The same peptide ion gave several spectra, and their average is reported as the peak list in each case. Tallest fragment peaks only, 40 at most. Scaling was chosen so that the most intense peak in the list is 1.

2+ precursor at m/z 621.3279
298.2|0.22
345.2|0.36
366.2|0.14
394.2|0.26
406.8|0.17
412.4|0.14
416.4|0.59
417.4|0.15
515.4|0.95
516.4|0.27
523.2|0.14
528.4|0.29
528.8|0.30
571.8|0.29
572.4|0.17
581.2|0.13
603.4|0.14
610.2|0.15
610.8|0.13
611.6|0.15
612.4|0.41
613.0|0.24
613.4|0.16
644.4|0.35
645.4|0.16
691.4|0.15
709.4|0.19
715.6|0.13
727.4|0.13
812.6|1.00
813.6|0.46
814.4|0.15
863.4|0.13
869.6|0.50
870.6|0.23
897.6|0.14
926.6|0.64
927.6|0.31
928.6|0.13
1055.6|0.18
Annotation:
  345.2 y3 +GLR
  416.4 y4 +A
  515.4 y5 +V
  644.4 y6 +E
  715.6 y7 +A
  812.6 y8 +P
  406.8 y8++
  869.6 y9 +G
  926.6 y10 +G
  1055.6 y11 +E
  528.4 y11++
  571.8 y12++ +S
  727.4 b8
  897.6 b10 +VA
  298.2 b3-H2O
  709.4 b8-H2O
  612.4 precursor-H2O++
  417.4 y4 isotope
  516.4 y5 isotope
  645.4 y6 isotope
  813.6 y8 isotope
  870.6 y9 isotope
  927.6 y10 isotope
Likeliest peptide: VSEGGPAEVAGLR
Certainty: near certain
Modifications: none; Molecular formula: C52H88N16O19; Share of listed intensity explained: 74%; Bonds covered: 10 of 12

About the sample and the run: The sample is from Danio rerio. Acquired with CID fragmentation. Fragments were measured at unit resolution, so match them within 0.5 m/z.